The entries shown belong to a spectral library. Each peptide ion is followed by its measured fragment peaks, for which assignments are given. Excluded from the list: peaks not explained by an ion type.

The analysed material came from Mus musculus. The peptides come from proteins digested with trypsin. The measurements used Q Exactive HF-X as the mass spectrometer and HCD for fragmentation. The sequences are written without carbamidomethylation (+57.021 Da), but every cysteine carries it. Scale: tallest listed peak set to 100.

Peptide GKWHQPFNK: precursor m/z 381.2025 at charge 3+
101.0714 18% (imm. Q); 110.0717 34% (imm. H)
120.0812 23% (imm. F); 129.1025 100% (y1-H2O)
130.0866 16% (y1-NH3); 147.1130 26% (y1)
159.0922 7% (imm. W); 169.0978 7% (b2-NH3)
186.1243 6% (b2); 244.1297 4% (y2-NH3)
253.1427 6% (y4++); 261.1562 11% (y2)
319.1645 8% (b5++); 375.5240 4% (precursor-NH3+++)
385.7005 5% (y6++); 408.2252 5% (y3)
452.2068 6% (internal-WHQ); 470.2278 9% (y7-NH3++)
478.7414 7% (y7++); 481.2692 7% (a4)
505.2769 23% (y4); 509.2574 11% (b4)
616.3124 7% (y5-NH3)
Match probability: 99%

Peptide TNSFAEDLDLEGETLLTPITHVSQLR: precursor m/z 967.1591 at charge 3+
101.0715 15% (imm. Q); 110.0722 19% (imm. H)
120.0818 33% (imm. F); 175.1191 15% (y1)
216.0975 65% (b2); 285.1203 27% (b3-H2O)
303.1299 41% (b3); 316.1160 14% (internal-AED)
432.1880 18% (b4-H2O); 525.8073 26% (y9++)
739.4092 14% (y6); 795.4436 13% (y14-H2O++)
822.4604 15% (y7-H2O); 832.9722 42% (y15++)
840.4603 23% (y7); 897.4863 19% (y16++)
954.0298 20% (y17++); 1011.5336 31% (y18++)
1032.6030 35% (y9-H2O); 1050.6099 100% (y9)
1068.1006 23% (y19++); 1125.6008 40% (y20++)
1151.6488 44% (y10); 1181.6177 13% (y21-NH3++)
1190.1238 41% (y21++); 1225.6614 69% (y22++)
1264.7368 25% (y11); 1342.6888 19% (y24++)
Match probability: 99%

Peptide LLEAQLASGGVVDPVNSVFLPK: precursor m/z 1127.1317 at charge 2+
120.0812 16% (imm. F); 129.1025 12% (y1-H2O)
147.1132 10% (y1); 199.1804 16% (a2)
200.1031 13% (internal-AQ); 226.1548 12% (y2-H2O)
227.1762 28% (b2); 243.1337 15% (internal-LE)
244.1658 98% (y2); 256.1654 11% (internal-GVV)
311.1348 15% (internal-EAQ-H2O); 313.1879 22% (internal-AQL)
314.1709 15% (internal-LEA); 329.1461 22% (internal-EAQ)
356.2191 25% (b3); 357.2524 23% (y3)
384.2225 9% (internal-AQLA); 427.2552 30% (b4)
442.2302 29% (internal-LEAQ); 504.3190 32% (y4)
537.3046 9% (b5-H2O); 538.2911 13% (b5-NH3)
555.3149 58% (b5); 640.4038 12% (a6)
644.3388 10% (internal-PVNSVF); 651.3717 11% (b6-NH3)
668.3975 38% (b6); 690.4182 9% (y6)
739.4332 35% (b7); 804.4604 12% (y7)
808.4498 9% (b8-H2O); 826.4687 13% (b8)
940.5057 13% (b10); 1000.5847 100% (y9)
1039.5775 16% (b11); 1115.6119 54% (y10)
1214.6836 65% (y11); 1313.7437 12% (y12)
1370.7737 29% (y13); 1427.7937 51% (y14)
1514.8237 64% (y15); 1585.8575 50% (y16)
1698.9508 12% (y17)
Match probability: 99%

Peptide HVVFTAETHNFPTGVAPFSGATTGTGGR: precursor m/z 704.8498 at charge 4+
110.0718 33% (imm. H); 120.0811 34% (imm. F)
175.1194 16% (y1); 209.1404 39% (a2)
217.1342 48% (internal-FP-CO); 237.1351 65% (b2)
245.1289 36% (internal-FP); 314.1504 14% (internal-PFS-H2O)
318.1919 16% (b3-H2O); 332.1616 23% (internal-PFS)
336.2032 19% (b3); 447.2311 45% (y5)
545.7687 28% (y12-H2O++); 548.2781 45% (y6)
554.7742 55% (y12++); 642.3083 41% (b11++)
649.3274 54% (y7); 720.3615 22% (y8)
760.8677 34% (b14-H2O++); 769.8733 72% (b14++)
777.3843 61% (y9); 784.4072 16% (b7)
819.4091 64% (b15++); 846.4075 25% (y10-H2O)
854.9263 100% (b16++); 864.4182 64% (y10)
1011.4885 28% (y11); 1020.4966 14% (b19++)
1108.5369 39% (y12); 1283.6122 21% (b11)
Match probability: 99%